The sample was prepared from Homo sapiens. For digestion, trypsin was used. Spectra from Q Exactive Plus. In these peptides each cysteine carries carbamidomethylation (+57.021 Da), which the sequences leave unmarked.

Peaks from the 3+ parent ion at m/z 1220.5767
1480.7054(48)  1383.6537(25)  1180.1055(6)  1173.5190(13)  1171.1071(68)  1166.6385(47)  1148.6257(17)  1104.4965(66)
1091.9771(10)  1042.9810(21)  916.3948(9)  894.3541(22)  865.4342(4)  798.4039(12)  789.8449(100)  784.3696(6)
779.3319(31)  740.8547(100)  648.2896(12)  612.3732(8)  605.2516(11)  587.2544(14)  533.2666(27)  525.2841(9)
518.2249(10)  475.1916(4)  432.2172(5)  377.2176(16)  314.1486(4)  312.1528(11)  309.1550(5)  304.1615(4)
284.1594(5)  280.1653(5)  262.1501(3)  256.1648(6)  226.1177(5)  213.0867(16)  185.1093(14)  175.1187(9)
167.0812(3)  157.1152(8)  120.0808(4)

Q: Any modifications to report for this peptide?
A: Yes, this peptide carries phosphorylation on S24.

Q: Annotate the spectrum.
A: y13-H3PO4 2+ 740.8547; y13 2+ 789.8449; y9 1104.4965; y13-H3PO4 1480.7054; b11 1166.6385; y6 779.3319; y4 533.2666; y12-H3PO4 1383.6537; y7 894.3541; y19-H3PO4 2+ 1042.9810; b11-H2O 1148.6257; internal PD 213.0867; y10-H3PO4 1173.5190; y5 648.2896; internal PSFGES 605.2516; internal VPD 312.1528; y19 2+ 1091.9771; internal PSFGE 518.2249; y1 175.1187; b10-H2O 2+ 525.2841; b6 612.3732; b3 256.1648; y14-H3PO4 2+ 784.3696; internal PQ 226.1177; y3 432.2172; internal VPS 284.1594; internal PPLS[+79.9663] 475.1916; immonium F 120.0808; y2 304.1615

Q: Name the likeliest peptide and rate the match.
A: LAALKDEPQTVPDVPSFGESPPLS[+79.9663]PIDMDTQER - 99%

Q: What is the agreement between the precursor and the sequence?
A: Calculated m/z 1220.5777 implies an error of -0.8 ppm.

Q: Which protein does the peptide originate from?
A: Transcription factor JunD (JUND, P17535), residues 236 to 268.

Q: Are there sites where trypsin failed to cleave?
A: 1, C-terminal to K5.